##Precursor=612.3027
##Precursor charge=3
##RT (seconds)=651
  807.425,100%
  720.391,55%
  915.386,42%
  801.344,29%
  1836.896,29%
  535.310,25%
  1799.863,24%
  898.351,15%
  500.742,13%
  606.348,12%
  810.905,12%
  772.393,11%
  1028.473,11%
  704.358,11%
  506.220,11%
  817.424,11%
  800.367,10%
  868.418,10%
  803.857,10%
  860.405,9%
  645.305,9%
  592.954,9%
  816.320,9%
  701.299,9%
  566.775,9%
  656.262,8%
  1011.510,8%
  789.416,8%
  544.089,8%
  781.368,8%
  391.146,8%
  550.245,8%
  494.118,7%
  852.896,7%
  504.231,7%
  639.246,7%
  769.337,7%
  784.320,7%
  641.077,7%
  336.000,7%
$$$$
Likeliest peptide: VDNKNDDNLSNASTSIK
Match probability: 0.99
Modifications: none
Chemical formula: C73H123N23O32
Monoisotopic mass: 1833.8704 Da
Error: +8.6 ppm
Backbone bonds with an ion: 8 of 16
Organism: Plasmodium berghei
Precursor neutral mass: 1833.886 Da
Order not fixed by the main ion series: N3-D7, S13-K17
Ion assignments: b9-NH3^2+ at 506.220, y5 at 535.310, y11-NH3^2+ at 566.775, y6 at 606.348, y7 at 720.391, b7-NH3 at 784.320, y8-H2O at 789.416, b7 at 801.344, y8 at 807.425, y15^2+ at 810.905, y16^2+ at 868.418, b8-NH3 at 898.351, b8 at 915.386, b9 at 1028.473

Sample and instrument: The peptides come from proteins digested with trypsin. Instrument = timsTOF Pro.